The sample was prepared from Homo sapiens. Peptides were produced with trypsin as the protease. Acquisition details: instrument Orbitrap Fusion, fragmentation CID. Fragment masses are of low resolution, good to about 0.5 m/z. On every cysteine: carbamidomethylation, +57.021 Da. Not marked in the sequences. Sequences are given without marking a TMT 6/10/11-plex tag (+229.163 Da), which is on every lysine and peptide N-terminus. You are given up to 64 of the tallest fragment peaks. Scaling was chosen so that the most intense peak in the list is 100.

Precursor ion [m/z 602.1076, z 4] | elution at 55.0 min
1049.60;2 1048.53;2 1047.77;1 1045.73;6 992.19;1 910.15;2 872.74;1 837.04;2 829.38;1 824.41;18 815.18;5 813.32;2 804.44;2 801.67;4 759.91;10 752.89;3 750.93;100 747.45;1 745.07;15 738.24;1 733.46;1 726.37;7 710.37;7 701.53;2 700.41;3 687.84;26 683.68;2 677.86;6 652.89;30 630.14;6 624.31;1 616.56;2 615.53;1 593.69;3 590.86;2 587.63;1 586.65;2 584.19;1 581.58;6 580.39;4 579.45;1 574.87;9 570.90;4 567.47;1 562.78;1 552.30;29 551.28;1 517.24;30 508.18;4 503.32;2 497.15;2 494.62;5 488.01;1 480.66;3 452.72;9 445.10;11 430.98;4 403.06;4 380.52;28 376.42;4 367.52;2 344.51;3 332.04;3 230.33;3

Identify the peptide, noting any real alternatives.
1) KGDEVDGVDEVAKK | 99%

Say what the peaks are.
mz,ion
750.93,y10-H2O^2 or y10-NH3^2
652.89,y8^2
517.24,y5^2
552.30,b6^2
380.52,b3^2
687.84,b9^2
824.41,y11^2
445.10,b4^2
759.91,y10^2
452.72,y4^2
630.14,b8^2
403.06,y3^2
580.39,b7^2
376.42,y1
801.67,b11^2

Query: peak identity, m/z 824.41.
The ion observed at m/z 824.41 is y11^2. It represents the last 11 residues (EVDGVDEVAKK), charge 2+.

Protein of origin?
Poly [ADP-ribose] polymerase 1 (PARP1, P09874), residues 209 to 222.

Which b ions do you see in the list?
b3, b4, b6, b7, b8, b9 and b11.